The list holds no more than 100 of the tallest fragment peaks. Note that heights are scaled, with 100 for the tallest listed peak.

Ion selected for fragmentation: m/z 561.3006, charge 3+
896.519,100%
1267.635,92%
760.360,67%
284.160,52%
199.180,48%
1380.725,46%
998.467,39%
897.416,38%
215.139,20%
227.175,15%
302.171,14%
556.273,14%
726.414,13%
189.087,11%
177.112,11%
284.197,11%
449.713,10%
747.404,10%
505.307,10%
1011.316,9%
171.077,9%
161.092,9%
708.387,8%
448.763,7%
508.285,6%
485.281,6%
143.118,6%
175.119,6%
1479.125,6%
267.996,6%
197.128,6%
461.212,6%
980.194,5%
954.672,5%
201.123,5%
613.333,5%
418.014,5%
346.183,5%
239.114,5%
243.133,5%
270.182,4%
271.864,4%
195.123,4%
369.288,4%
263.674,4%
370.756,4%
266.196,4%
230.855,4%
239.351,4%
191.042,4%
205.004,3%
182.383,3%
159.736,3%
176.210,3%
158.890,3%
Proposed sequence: STLLGVLTHGELDNGR [very high, 99%]
Modifications: none
Monoisotopic mass: 1680.8795 Da
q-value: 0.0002
Protein: GTP-binding protein 1 (Gtpbp1, O08582)
Protein positions: 174-189
Species: Mus musculus
Interpreted peaks: y1 = 175.119 | y3 = 346.183 | y4 = 461.212 | y7 = 760.360 | y8 = 897.416 | y9 = 998.467 | y10++ = 556.273 | y12 = 1267.635 | y13 = 1380.725 | y14++ = 747.404 | b2 = 189.087 | b3 = 302.171 | b2-H2O = 171.077 | b3-H2O = 284.160 | a2 = 161.092 | internal TL-H2O = 197.128 | internal LL-CO = 199.180 | internal TL = 215.139 | internal LL = 227.175 | internal TH = 239.114 | internal EL = 243.133 | internal LGV = 270.182 | internal LLG = 284.197

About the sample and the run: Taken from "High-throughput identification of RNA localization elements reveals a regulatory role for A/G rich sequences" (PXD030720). The specimen is from Mus musculus. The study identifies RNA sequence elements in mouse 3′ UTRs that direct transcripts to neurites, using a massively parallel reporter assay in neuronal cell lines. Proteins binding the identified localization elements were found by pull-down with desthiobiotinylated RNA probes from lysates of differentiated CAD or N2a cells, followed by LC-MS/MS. Sample details: material: RNA pull-down eluate from differentiated neuronal cell lysate; extract: desthiobiotinylated RNA affinity purification. Protein cleavage by trypsin. Data were collected on Q Exactive HF. Multiply charged fragments may be listed at their singly charged m/z, since the data were charge-deconvoluted.